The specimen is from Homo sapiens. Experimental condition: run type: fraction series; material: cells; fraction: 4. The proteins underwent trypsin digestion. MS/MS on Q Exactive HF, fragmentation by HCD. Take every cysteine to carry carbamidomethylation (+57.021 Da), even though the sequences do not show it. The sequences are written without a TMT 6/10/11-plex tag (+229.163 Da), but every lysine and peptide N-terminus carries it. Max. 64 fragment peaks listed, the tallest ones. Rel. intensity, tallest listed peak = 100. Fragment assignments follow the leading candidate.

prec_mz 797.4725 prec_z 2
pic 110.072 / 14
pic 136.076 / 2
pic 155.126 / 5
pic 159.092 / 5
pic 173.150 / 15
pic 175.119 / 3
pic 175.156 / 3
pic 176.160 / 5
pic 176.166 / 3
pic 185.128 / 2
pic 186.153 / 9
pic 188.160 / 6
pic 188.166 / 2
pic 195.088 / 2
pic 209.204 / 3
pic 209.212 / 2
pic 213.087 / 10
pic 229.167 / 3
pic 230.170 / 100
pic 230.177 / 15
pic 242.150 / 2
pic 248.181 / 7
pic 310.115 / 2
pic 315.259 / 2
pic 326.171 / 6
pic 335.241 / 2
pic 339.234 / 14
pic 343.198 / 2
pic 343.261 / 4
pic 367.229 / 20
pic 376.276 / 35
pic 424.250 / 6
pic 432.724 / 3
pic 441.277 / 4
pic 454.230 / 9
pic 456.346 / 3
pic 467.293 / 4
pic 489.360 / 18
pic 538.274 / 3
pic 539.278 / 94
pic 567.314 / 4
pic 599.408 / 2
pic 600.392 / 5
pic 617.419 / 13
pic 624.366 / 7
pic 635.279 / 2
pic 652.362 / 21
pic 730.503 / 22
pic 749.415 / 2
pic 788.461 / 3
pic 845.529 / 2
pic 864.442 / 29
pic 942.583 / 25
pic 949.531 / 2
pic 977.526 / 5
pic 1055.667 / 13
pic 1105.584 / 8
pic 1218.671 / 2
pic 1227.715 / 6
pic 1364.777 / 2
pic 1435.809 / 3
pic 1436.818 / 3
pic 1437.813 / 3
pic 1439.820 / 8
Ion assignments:
y1+ +K	376.276
y2+ +I	489.360
y3+ +Q	617.419
y4+ +I	730.503
y5+ +D	845.529
y6+ +P	942.583
y7+ +L	1055.667
y9+ +GD	1227.715
b1+ +H	367.229
b2+ +G	424.250
b3+ +D	539.278
b4+ +L	652.362
b5+ +P	749.415
b6+ +D	864.442
b6++	432.724
b7+ +I	977.526
b8+ +Q	1105.584
b9+ +I	1218.671
y3-H2O+	599.408
y3-NH3+	600.392
a1+	339.234
a4+	624.366
a7+	949.531
prec-H2O++	788.461
int. PD	213.087
int. IQ	242.150
int. DLP	326.171
int. PDIQ	454.230
int. PDIQI	567.314
imm H	110.072
intact tag	230.170
Putative peptide: HGDLPDIQIK
How sure: 99%
Close rivals: nothing close
PTMs: only the fixed ones; Error: +0.8 ppm; Intensity explained: 78%; Backbone bonds with an ion: 9 of 9; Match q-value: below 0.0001; Species: Homo sapiens; Order taken from the database: none